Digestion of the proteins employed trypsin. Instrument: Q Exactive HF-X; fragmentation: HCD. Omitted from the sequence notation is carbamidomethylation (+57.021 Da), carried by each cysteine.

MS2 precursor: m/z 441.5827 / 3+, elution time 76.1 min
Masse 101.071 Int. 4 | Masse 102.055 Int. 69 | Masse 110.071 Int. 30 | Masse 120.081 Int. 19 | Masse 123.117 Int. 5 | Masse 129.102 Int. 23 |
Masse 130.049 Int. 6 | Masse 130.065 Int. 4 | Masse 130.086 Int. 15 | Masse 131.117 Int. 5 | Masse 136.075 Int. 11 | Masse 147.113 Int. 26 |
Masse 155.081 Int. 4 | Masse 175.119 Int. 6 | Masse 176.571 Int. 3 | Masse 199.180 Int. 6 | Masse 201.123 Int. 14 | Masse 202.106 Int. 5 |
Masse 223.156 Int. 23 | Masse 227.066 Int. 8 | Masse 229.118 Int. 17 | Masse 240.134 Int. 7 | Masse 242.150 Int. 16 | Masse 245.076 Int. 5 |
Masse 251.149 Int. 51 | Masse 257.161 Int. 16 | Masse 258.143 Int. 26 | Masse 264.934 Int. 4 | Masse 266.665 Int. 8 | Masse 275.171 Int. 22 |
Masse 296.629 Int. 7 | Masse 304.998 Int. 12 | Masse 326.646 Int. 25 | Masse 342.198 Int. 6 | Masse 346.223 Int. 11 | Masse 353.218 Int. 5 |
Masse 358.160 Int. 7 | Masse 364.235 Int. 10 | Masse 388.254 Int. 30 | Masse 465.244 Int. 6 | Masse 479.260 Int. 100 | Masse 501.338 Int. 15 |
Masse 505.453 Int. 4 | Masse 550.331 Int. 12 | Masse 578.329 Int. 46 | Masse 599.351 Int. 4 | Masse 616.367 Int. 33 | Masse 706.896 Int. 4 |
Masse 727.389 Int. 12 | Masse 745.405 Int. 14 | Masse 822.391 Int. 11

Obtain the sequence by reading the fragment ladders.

The precursor at m/z 441.5827 with charge 3+ has a neutral mass of 1321.726 Da.

With water plus a proton (19.018) as the starting point, the y ladder from the C-terminus reads:
y1 147.113: +128.095 = K
y2 275.171: +128.058 = Q
y3 388.254: +113.083 = L/I
y4 501.338: +113.084 = L/I
y5 616.367: +115.029 = D
y6 745.405: +129.038 = E
Step from the last y ion to MH+: 577.33 = an unassigned stretch

Reading from the N-terminal end, the b series starts at a proton (1.007):
b2 251.149: +250.142 = a gap, perhaps H + L/I
b3 364.235: +113.086 = L/I
b4 479.260: +115.025 = D
b5 578.329: +99.069 = V
b7 822.391: +244.062 = a gap, perhaps D + E

Combined: [250.142]LDVEDLLQK. These steps give only the mass of each gap. L stands for leucine or isoleucine, which have the same mass.

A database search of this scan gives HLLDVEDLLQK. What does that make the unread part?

- HL: calculated 250.143, observed 250.142
Calculated mass 1321.724 Da; observed 1321.726 Da.

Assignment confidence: 99%
Assignments: b4 479.260; Imm-E 102.055; b2 251.149; b5 578.329; y5 616.367; Imm-H 110.071; y3 388.254; y1 147.113; y2-NH3 258.143; y1-H2O 129.102; a2 223.156; y2 275.171; internal LD 229.118; internal LQ 242.150; y2-H2O 257.161; y1-NH3 130.086; y4 501.338; internal LD-CO 201.123; y6 745.405; a5 550.331; y6-H2O 727.389; b3-H2O 346.223; b7 822.391; b3 364.235; internal ED-H2O 227.066; internal EDL 358.160; b4++ 240.134; internal ED 245.076; Imm-Q 101.071